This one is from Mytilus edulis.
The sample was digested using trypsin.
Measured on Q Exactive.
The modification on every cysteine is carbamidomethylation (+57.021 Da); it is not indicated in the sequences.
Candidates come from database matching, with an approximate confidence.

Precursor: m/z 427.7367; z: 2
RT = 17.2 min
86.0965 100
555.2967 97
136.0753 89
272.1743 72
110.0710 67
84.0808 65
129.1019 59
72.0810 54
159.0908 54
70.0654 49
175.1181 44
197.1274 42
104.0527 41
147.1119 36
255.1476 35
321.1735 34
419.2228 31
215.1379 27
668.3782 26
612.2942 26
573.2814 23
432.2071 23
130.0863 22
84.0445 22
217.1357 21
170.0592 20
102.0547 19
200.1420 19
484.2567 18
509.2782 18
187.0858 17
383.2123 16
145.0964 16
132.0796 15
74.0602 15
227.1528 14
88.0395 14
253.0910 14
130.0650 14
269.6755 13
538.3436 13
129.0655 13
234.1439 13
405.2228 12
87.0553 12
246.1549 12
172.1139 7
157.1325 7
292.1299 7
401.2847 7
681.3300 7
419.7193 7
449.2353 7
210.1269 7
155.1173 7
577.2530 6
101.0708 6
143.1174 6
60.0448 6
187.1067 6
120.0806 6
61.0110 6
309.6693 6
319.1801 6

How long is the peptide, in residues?
7 residues long.

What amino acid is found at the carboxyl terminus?
R = arginine.

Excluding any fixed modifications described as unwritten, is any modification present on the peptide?
Modifications to report: none.

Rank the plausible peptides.
WIATHAR (very high, 99%)

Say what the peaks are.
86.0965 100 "Imm-L/I"
555.2967 97 "y5"
136.0753 89 "none"
272.1743 72 "a2"
110.0710 67 "Imm-H"
84.0808 65 "none"
129.1019 59 "none"
72.0810 54 "none"
159.0908 54 "Imm-W"
70.0654 49 "none"
175.1181 44 "y1"
197.1274 42 "none"
104.0527 41 "none"
147.1119 36 "none"
255.1476 35 "none"
321.1735 34 "none"
419.2228 31 "precursor-NH3^2"
215.1379 27 "none"
668.3782 26 "y6"
612.2942 26 "none"
573.2814 23 "none"
432.2071 23 "none"
130.0863 22 "none"
84.0445 22 "none"
217.1357 21 "none"
170.0592 20 "none"
102.0547 19 "none"
200.1420 19 "none"
484.2567 18 "y4"
509.2782 18 "none"
187.0858 17 "none"
383.2123 16 "y3"
145.0964 16 "none"
132.0796 15 "none"
74.0602 15 "Imm-T"
227.1528 14 "none"
88.0395 14 "none"
253.0910 14 "none"
130.0650 14 "none"
269.6755 13 "none"
538.3436 13 "none"
129.0655 13 "none"
234.1439 13 "none"
405.2228 12 "none"
87.0553 12 "none"
246.1549 12 "y2"
172.1139 7 "none"
157.1325 7 "none"
292.1299 7 "none"
401.2847 7 "none"
681.3300 7 "none"
419.7193 7 "none"
449.2353 7 "none"
210.1269 7 "none"
155.1173 7 "none"
577.2530 6 "none"
101.0708 6 "none"
143.1174 6 "none"
60.0448 6 "none"
187.1067 6 "none"
120.0806 6 "none"
61.0110 6 "none"
309.6693 6 "none"
319.1801 6 "none"

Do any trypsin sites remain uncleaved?
No, none.

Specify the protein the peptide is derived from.
Protein odr-4 homolog (MEDL_40987, A0A8S3TBL0), residues 82 to 88; number of other genes with the same peptide: 1.